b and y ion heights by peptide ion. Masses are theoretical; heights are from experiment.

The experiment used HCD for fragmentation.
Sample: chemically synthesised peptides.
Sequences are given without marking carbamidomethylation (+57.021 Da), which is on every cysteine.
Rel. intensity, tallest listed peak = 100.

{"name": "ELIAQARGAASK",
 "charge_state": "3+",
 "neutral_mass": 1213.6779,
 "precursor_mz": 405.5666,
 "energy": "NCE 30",
 "ms2": {"147.113": [10, "y(1)"],"234.145": [9, "y(2)"],"243.134": [4, "b(2)"],"305.182": [2, "y(3)"],"330.693": [9, "y(7) 2+"],"394.722": [19, "y(8) 2+"],"430.241": [100, "y(9) 2+"],"433.241": [2, "y(5)"],"486.783": [34, "y(10) 2+"],"543.325": [1, "y(11) 2+"],"660.379": [6, "y(7)"],"788.437": [6, "y(8)"],"859.474": [7, "y(9)"]}}

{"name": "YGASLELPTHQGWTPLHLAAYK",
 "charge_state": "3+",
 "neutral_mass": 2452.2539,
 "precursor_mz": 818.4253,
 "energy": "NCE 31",
 "ms2": {"147.113": [22, "y(1)"],"221.092": [85, "b(2)"],"292.129": [26, "b(3)"],"310.176": [12, "y(2)"],"379.161": [17, "b(4)"],"381.213": [7, "y(3)"],"452.250": [20, "y(4)"],"565.334": [13, "y(5)"],"621.288": [4, "b(6)"],"692.872": [5, "y(12) 2+"],"702.393": [14, "y(6)"],"761.402": [19, "y(13) 2+"],"860.452": [100, "y(15) 2+"],"912.530": [51, "y(8)"],"916.994": [41, "y(16) 2+"],"981.515": [37, "y(17) 2+"],"1013.578": [20, "y(9)"],"1038.057": [22, "y(18) 2+"],"1072.550": [7, "b(20) 2+"],"1081.573": [31, "y(19) 2+"],"1145.603": [26, "y(21) 2+"],"1199.657": [7, "y(10)"],"1256.679": [25, "y(11)"],"1384.737": [6, "y(12)"],"1719.897": [6, "y(15)"]}}

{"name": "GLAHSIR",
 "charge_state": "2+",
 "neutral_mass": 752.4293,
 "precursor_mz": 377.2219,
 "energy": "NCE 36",
 "ms2": {"171.113": [46, "b(2)"],"175.119": [67, "y(1)"],"242.150": [2, "b(3)"],"256.651": [77, "y(4) 2+"],"288.203": [15, "y(2)"],"292.169": [12, "y(5) 2+"],"375.235": [100, "y(3)"],"512.294": [48, "y(4)"],"583.331": [57, "y(5)"]}}

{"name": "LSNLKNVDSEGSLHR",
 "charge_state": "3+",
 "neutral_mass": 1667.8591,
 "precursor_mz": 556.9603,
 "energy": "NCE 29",
 "ms2": {"175.119": [18, "y(1)"],"201.123": [28, "b(2)"],"213.135": [2, "y(3) 2+"],"256.651": [5, "y(4) 2+"],"285.161": [21, "y(5) 2+"],"312.178": [18, "y(2)"],"315.166": [14, "b(3)"],"349.683": [7, "y(6) 2+"],"393.199": [25, "y(7) 2+"],"425.262": [12, "y(3)"],"428.250": [5, "b(4)"],"442.745": [14, "b(8) 2+"],"450.712": [7, "y(8) 2+"],"486.261": [5, "b(9) 2+"],"500.246": [2, "y(9) 2+"],"512.294": [19, "y(4)"],"569.315": [100, "y(5)"],"579.293": [2, "b(11) 2+"],"621.315": [35, "y(11) 2+"],"670.388": [11, "b(6)"],"677.857": [18, "y(12) 2+"],"698.358": [23, "y(6)"],"734.879": [39, "y(13) 2+"],"747.881": [2, "b(14) 2+"],"778.395": [72, "y(14) 2+"],"785.390": [49, "y(7)"],"884.484": [14, "b(8)"],"900.417": [28, "y(8)"],"971.516": [9, "b(9)"],"999.485": [5, "y(9)"],"1113.528": [18, "y(10)"]}}

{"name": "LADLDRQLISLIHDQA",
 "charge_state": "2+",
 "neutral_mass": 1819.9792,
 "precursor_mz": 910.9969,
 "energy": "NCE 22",
 "ms2": {"470.199": [75, "y(4)"],"744.930": [50, "b(13) 2+"],"783.400": [25, "y(7)"],"802.444": [75, "b(14) 2+"],"866.473": [100, "b(15) 2+"],"1038.594": [25, "b(9)"],"1351.794": [50, "b(12)"]}}

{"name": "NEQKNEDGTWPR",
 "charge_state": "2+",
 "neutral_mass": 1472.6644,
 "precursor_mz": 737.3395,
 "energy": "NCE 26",
 "ms2": {"175.119": [5, "y(1)"],"244.093": [24, "b(2)"],"272.172": [43, "y(2)"],"372.151": [33, "b(3)"],"458.251": [17, "y(3)"],"500.246": [7, "b(4)"],"551.767": [13, "y(9) 2+"],"559.299": [6, "y(4)"],"614.289": [11, "b(5)"],"615.797": [67, "y(10) 2+"],"616.320": [94, "y(5)"],"680.318": [17, "y(11) 2+"],"731.347": [30, "y(6)"],"743.332": [12, "b(6)"],"858.359": [39, "b(7)"],"860.390": [29, "y(7)"],"974.433": [100, "y(8)"],"1016.428": [2, "b(9)"],"1102.528": [47, "y(9)"],"1202.507": [8, "b(10)"],"1230.586": [17, "y(10)"]}}

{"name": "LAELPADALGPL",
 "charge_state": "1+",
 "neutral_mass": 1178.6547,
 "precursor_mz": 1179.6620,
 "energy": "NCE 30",
 "ms2": {"185.128": [30, "b(2)"],"229.155": [35, "y(2)"],"286.176": [27, "y(3)"],"314.171": [84, "b(3)"],"399.260": [28, "y(4)"],"427.255": [27, "b(4)"],"470.297": [6, "y(5)"],"524.308": [6, "b(5)"],"595.345": [5, "b(6)"],"710.372": [25, "b(7)"],"753.414": [100, "y(8)"],"781.409": [87, "b(8)"],"866.498": [16, "y(9)"],"894.493": [18, "b(9)"],"951.515": [13, "b(10)"]}}